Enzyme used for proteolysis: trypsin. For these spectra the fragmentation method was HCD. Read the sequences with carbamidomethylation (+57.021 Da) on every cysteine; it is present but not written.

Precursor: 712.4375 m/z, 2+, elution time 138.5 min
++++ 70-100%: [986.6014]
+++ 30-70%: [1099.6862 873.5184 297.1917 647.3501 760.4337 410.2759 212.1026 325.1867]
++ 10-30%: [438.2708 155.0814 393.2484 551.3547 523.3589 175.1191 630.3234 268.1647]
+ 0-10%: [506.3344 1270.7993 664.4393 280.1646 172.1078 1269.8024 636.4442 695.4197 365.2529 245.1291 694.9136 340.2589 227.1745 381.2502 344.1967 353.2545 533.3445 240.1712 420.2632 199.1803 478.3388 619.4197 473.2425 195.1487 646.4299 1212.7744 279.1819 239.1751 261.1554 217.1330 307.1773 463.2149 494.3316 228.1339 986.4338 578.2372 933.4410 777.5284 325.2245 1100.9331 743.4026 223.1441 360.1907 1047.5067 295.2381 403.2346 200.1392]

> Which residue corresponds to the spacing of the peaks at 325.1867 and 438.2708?
Gap 113.0841: leucine or isoleucine (L/I), residue mass 113.0841.

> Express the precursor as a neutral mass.
Multiplying (m/z − 1.00728) by 2 gives a neutral mass of 1422.860 Da.

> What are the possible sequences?
GPGLILLIPFVER - 99%

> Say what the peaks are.
155.08,b2
175.12,y1
199.18,internal LI-28
212.10,b3
217.13,internal PF-28
227.17,internal LI
245.13,internal PF
268.16,internal PGL
297.19,a4
307.18,b4-18
325.19,b4
340.26,internal LIL
344.20,internal PFV
381.25,internal PGLI
410.28,a5
420.26,b5-18
438.27,b5
473.24,internal PFVE
494.33,internal PGLIL
523.36,a6
533.34,b6-18
551.35,b6
630.32,y5-17
636.44,a7
646.43,b7-18
647.35,y5
664.44,b7
743.40,y6-17
760.43,y6
777.53,b8
873.52,y7
986.60,y8
1099.69,y9
1212.77,y10
1269.80,y11
1270.80,y11 M+1